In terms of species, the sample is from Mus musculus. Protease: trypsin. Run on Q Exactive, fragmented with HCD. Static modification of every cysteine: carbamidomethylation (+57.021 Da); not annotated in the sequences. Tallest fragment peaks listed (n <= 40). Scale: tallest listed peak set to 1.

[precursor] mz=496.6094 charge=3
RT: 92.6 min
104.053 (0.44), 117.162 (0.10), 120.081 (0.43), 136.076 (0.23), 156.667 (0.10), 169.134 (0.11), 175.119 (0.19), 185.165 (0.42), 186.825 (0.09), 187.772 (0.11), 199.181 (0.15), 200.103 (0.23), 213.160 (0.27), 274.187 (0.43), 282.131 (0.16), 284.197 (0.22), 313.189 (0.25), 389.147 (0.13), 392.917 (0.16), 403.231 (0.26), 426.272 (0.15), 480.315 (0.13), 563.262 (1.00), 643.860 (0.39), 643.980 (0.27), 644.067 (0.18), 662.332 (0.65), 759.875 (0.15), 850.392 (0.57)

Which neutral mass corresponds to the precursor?
It is 1486.806 Da, since (m/z − 1.00728) × 3 gives that value.

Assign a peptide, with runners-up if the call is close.
VLAQLLGMVCEVR (0.99)

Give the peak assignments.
{"y4": 563.262, "y5": 662.332, "y7": 850.392, "imm M": 104.053, "y2": 274.187, "a2": 185.165, "b2": 213.160, "y3": 403.231, "internal LAQ": 313.189, "internal AQ": 200.103, "b3": 284.197, "y1": 175.119, "y4++": 282.131, "internal LAQL": 426.272, "internal VCE": 389.147}

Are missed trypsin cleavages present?
Missed cleavages: none.

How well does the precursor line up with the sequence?
From the calculated m/z, 496.6073, an error of +4.3 ppm follows.